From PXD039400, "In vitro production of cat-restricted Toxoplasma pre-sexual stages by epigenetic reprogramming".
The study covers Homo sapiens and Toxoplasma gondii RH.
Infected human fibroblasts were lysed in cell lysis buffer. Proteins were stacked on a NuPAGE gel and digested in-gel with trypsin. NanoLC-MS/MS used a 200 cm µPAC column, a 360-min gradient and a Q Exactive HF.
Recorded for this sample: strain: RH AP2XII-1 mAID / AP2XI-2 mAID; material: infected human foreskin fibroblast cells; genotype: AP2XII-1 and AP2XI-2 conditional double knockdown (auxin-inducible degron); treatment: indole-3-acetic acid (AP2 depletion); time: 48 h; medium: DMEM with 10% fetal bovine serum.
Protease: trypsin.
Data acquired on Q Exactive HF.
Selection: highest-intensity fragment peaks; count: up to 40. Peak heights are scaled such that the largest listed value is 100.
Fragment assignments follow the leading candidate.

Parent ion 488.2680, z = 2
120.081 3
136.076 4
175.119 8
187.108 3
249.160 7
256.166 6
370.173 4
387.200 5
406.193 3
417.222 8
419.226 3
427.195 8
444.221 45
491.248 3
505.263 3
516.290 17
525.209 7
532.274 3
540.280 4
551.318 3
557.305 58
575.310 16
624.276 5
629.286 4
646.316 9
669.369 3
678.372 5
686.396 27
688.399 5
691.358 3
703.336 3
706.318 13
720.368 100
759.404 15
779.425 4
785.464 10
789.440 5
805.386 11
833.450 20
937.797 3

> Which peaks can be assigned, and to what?
720.37 is y6; 557.31 is y5; 444.22 is y4; 833.45 is y7; 427.20 is y4-17; 175.12 is y1; 256.17 is b3; 387.20 is y3; 136.08 is imm Y; 540.28 is y5-17; 370.17 is y3-17; 703.34 is y6-17; 419.23 is b4

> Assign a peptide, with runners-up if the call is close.
AAIYIGPDR
Assignment confidence: almost certain, 99%
Likely also present: GMVGIVAGGGR [z=2] - 417.22 is y5; 516.29 is y6; 686.40 is y8; 785.46 is y9